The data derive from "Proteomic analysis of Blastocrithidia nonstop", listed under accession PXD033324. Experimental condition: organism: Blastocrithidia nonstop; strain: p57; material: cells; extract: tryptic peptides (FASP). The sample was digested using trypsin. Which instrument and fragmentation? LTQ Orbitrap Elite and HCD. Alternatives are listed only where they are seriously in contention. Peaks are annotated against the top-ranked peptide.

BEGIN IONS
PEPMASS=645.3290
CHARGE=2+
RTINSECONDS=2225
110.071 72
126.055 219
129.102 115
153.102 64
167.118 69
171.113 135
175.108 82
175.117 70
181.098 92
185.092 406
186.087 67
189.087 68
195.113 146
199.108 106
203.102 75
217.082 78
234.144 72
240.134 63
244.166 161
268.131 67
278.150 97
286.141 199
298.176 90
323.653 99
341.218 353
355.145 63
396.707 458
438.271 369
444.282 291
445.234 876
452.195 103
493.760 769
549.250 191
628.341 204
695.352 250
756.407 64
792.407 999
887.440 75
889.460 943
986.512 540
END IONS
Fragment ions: [(244.166, "y2 +PK"), (341.218, "y3 +P"), (438.271, "y4 +P"), (695.352, "y6 +PC(cam)"), (792.407, "y7 +P"), (396.707, "y7++"), (889.460, "y8 +P"), (445.234, "y8++"), (986.512, "y9 +P"), (493.760, "y9++"), (203.102, "b2 +TT"), (129.102, "y1-H2O"), (185.092, "b2-H2O"), (286.141, "b3-H2O"), (175.108, "a2"), (167.118, "int PP-CO"), (171.113, "int TP-CO"), (181.098, "int TP-H2O"), (195.113, "int PP"), (199.108, "int TP"), (355.145, "int PPC(cam)"), (452.195, "int PPPC(cam)"), (549.250, "int PPPPC(cam)")]
Leading candidate: TTTPPPPC(cam)PPPK (0.99)
Precursor error: -4.0 ppm